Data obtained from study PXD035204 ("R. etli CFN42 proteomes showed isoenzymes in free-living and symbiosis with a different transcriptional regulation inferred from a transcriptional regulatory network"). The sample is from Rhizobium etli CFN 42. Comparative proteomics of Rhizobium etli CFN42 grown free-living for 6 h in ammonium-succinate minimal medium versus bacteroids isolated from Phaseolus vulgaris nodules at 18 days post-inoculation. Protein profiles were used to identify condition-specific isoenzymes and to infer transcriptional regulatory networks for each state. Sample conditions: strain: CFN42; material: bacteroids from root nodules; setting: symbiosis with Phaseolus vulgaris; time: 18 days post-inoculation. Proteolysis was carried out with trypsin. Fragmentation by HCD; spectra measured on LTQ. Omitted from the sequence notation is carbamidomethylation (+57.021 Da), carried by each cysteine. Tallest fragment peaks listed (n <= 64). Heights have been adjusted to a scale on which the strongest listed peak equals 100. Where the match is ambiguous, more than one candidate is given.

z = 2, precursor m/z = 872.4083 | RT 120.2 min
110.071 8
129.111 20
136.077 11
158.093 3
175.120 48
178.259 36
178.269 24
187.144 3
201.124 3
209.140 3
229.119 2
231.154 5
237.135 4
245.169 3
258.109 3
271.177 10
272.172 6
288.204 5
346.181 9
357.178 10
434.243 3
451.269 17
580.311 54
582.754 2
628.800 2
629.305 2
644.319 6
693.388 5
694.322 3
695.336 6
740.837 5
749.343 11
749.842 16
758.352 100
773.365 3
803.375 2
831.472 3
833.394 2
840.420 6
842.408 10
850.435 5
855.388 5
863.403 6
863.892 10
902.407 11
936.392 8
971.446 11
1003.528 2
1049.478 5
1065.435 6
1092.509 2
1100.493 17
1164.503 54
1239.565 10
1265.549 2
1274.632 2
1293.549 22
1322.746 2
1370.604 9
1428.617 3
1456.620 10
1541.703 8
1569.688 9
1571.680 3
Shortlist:
- LDQMREEFDEYLR, very high
Elemental formula: C75H114N20O26S
Bond coverage: 11 of 12
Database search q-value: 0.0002
Protein: Hypothetical conserved protein (RHE_CH00018, Q2KE85)
Position in protein: 124-136
Protein's organism: Rhizobium etli
Observed mass: 1742.802 Da
Stretches of unproven order: L1-D2
Fragment matches:
| m/z | ion |
|---|---|
| 175.120 | y1 |
| 288.204 | y2 |
| 451.269 | y3 |
| 580.311 | y4 |
| 695.336 | y5 |
| 842.408 | y6 |
| 971.446 | y7 |
| 1100.493 | y8 |
| 628.800 | y9++ |
| 694.322 | y10++ |
| 758.352 | y11++ |
| 229.119 | b2 |
| 357.178 | b3 |
| 644.319 | b5 |
| 773.365 | b6 |
| 902.407 | b7 |
| 1049.478 | b8 |
| 1164.503 | b9 |
| 582.754 | b9++ |
| 1293.549 | b10 |
| 1456.620 | b11 |
| 1569.688 | b12 |
| 158.093 | y1-NH3 |
| 271.177 | y2-NH3 |
| 434.243 | y3-NH3 |
| 1239.565 | y9-NH3 |
| 1370.604 | y10-NH3 |
| 749.343 | y11-H2O++ |
| 749.842 | y11-NH3++ |
| 201.124 | a2 |
| 1265.549 | a10 |
| 1428.617 | a11 |
| 1541.703 | a12 |
| 863.403 | precursor-H2O++ |
| 863.892 | precursor-NH3++ |
| 136.077 | imm(Y) |
| 629.305 | y9++ M+1 |